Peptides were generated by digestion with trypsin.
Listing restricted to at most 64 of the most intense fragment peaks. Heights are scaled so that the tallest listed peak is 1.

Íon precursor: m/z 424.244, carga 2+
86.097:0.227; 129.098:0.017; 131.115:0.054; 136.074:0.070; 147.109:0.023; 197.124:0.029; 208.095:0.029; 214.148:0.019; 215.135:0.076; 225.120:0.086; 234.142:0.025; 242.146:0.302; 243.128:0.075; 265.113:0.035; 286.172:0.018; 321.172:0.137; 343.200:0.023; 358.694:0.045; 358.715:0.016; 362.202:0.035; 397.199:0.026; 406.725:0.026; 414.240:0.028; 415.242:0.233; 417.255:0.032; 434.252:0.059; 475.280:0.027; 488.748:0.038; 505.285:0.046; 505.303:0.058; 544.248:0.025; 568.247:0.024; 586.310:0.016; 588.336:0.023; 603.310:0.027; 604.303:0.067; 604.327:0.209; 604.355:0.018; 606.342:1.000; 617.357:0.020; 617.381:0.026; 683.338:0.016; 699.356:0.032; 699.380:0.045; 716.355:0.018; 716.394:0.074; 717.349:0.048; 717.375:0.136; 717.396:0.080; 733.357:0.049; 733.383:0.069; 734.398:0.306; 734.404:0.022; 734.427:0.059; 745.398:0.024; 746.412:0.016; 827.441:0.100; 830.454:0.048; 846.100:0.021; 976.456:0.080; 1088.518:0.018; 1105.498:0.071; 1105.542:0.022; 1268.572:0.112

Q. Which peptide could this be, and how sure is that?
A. IQTAISSK, probability 0.99

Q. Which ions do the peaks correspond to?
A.
Imm-L/I: 86.10
b2-NH3+: 225.12
y2+: 234.14
b2+: 242.15
y3+: 321.17
b3+: 343.20
y7-H2O++: 358.69
b4+: 414.24
precursor-H2O++: 415.24
y5+: 505.30
y6-H2O+: 588.34
y6+: 606.34
y7-H2O+: 716.39
y7-NH3+: 717.38
y7+: 734.40

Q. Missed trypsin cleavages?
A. None.

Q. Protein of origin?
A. Protein TonB (tonB, O25899, Helicobacter pylori), residues 201 to 208.